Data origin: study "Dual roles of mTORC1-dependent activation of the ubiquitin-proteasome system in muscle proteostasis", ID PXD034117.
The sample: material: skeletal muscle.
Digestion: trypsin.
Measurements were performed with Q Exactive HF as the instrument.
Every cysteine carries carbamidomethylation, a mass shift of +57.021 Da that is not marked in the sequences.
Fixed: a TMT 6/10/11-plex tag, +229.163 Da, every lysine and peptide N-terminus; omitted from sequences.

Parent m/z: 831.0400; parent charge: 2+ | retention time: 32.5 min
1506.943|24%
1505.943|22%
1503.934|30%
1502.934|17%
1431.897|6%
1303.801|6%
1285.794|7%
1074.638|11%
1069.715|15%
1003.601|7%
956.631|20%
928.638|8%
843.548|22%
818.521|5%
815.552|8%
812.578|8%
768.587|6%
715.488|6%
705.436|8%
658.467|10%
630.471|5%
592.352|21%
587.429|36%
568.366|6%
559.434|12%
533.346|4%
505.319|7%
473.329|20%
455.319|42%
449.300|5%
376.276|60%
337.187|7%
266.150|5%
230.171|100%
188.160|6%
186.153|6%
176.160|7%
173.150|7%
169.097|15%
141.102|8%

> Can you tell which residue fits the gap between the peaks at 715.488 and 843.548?
They sit 128.060 apart, and that matches glutamine (Q) (residue mass 128.059).

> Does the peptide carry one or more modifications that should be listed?
No, nothing to report.

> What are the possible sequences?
{"KAGQLISEK": 0.90}

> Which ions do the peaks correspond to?
376.276: y_1
505.319: y_2
592.352: y_3
705.436: y_4
818.521: y_5
1003.601: y_7
1074.638: y_8
587.429: b_1
658.467: b_2
715.488: b_3
843.548: b_4
956.631: b_5
1069.715: b_6
1285.794: b_8
559.434: a_1
630.471: a_2
815.552: a_4
928.638: a_5
230.171: whole tag

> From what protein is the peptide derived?
Nebulin-related-anchoring protein (Nrap, Q80XB4), residues 705 to 713.

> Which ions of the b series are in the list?
b1, b2, b3, b4, b5, b6 and b8.

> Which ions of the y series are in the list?
y1, y2, y3, y4, y5, y7 and y8.